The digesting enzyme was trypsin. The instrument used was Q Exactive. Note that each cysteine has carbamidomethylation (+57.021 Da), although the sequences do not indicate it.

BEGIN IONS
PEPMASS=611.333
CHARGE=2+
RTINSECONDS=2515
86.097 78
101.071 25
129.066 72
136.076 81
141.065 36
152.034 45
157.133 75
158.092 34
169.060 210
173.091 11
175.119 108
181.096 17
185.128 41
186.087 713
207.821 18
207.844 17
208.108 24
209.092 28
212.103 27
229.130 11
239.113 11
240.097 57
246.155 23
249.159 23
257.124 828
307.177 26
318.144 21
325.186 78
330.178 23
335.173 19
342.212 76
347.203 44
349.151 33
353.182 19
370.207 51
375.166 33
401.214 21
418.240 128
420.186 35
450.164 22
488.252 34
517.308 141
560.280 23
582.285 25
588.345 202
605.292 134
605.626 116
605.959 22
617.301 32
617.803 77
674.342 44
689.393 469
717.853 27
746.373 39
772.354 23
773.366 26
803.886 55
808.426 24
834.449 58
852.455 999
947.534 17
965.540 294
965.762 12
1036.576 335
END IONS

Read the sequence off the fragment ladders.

Given a precursor m/z of 611.333 and a charge of 2+, the neutral mass equals 1220.651 Da.

y fragments, read from the C-terminus, starting with one water and one proton (19.018):
y1 175.119: +156.101 = R
y2 246.155: +71.036 = A
y3 347.203: +101.048 = T
y4 418.240: +71.037 = A
y5 517.308: +99.068 = V
y6 588.345: +71.037 = A
y7 689.393: +101.048 = T
y8 852.455: +163.062 = Y
y9 965.540: +113.085 = L/I
y10 1036.576: +71.036 = A
The gap from the last y ion to the whole peptide (MH+) is 185.08, which corresponds to a gap consistent with A + N, or G + Q

Start at 1.007 (a proton) and follow the b series from the N-terminus:
b2 186.087: +185.080 = a gap consistent with A + N, or G + Q
b3 257.124: +71.037 = A
b4 370.207: +113.083 = L/I

Putting the steps together: (185.080 Da)ALYTAVATAR. This is not a full sequence. L is written for L/I.

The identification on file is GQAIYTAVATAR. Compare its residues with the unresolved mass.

GQ accounts for the 185.080 gap (calc. 185.080).
Calculated mass 1220.651 Da; observed 1220.651 Da.

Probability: 99%
Fragment annotation:
| m/z | ion |
|---|---|
| 175.119 | y1+ |
| 246.155 | y2+ |
| 347.203 | y3+ |
| 418.240 | y4+ |
| 517.308 | y5+ |
| 588.345 | y6+ |
| 689.393 | y7+ |
| 852.455 | y8+ |
| 965.540 | y9+ |
| 1036.576 | y10+ |
| 186.087 | b2+ |
| 257.124 | b3+ |
| 370.207 | b4+ |
| 330.178 | y3-NH3+ |
| 401.214 | y4-NH3+ |
| 834.449 | y8-H2O+ |
| 947.534 | y9-H2O+ |
| 169.060 | b2-NH3+ |
| 239.113 | b3-H2O+ |
| 240.097 | b3-NH3+ |
| 353.182 | b4-NH3+ |
| 158.092 | a2+ |
| 229.130 | a3+ |
| 342.212 | a4+ |
| 157.133 | internal AI-CO |
| 173.091 | internal TA |
| 185.128 | internal AI |
| 86.097 | imm L/I |
| 101.071 | imm Q |
| 136.076 | imm Y |